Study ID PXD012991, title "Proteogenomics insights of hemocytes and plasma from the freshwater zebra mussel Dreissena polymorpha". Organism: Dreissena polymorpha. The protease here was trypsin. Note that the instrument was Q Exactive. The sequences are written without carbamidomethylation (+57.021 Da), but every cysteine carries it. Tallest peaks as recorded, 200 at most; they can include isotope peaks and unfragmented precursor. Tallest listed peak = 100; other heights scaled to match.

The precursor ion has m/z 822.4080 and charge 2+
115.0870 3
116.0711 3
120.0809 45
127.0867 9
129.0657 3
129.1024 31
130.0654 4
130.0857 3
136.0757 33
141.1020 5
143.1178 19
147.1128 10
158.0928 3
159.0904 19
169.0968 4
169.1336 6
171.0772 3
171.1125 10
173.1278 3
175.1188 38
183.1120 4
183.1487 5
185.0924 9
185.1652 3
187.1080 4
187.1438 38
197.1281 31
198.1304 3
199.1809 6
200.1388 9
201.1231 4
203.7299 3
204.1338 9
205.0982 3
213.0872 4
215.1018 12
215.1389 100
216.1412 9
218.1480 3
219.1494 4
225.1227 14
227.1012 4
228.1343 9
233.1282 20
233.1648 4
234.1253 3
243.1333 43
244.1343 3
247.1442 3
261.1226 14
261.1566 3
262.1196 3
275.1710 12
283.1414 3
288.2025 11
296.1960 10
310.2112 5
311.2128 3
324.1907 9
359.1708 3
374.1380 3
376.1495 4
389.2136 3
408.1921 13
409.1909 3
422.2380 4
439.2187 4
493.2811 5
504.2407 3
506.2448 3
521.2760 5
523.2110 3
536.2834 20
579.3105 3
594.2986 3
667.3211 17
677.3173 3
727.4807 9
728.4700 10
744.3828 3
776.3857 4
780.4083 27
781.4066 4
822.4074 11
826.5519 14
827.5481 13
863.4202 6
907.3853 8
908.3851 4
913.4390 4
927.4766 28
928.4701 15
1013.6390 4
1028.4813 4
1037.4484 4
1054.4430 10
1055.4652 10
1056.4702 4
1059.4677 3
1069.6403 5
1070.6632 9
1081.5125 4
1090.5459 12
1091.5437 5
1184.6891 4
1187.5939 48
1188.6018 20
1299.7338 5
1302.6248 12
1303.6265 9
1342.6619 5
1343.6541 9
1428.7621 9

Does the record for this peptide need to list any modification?
Negative.

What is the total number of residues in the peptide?
The peptide is 14 residues long.

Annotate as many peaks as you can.
y1 147.1128
y2 204.1338
y3 275.1710
y4 422.2380
y5 536.2834
y6 667.3211
y7 780.4083
y8 927.4766
y9 1090.5459
y10 1187.5939
y10(2+) 594.2986
y11 1302.6248
b2 243.1333
y1-18 129.1024
y1-17 130.0857
y2-17 187.1080
b2-18 225.1227
b3-18 324.1907
b4-18 439.2187
a2 215.1389
precursor(2+) 822.4074
int(AG) 129.0657
int(DP-28) 185.0924
int(DP) 213.0872
int(VD) 215.1018
int(PY-28) 233.1282
int(NF-28) 234.1253
int(PY) 261.1226
int(NF) 262.1196
int(DPY) 376.1495
int(PYF) 408.1921
int(FLMN) 506.2448
int(PYFL) 521.2760
immonium F 120.0809
immonium Y 136.0757
a2 iso1 216.1412
b2 iso1 244.1343
y7 iso1 781.4066
y9 iso1 1091.5437
y10 iso1 1188.6018
y11 iso1 1303.6265

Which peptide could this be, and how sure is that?
ELVDPYFLMNFAGK
P(correct): 0.99
Other contenders: none in contention

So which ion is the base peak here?
m/z 215.1389 is due to a2, that is, the first 2 residues (EL), charge 1+, minus CO.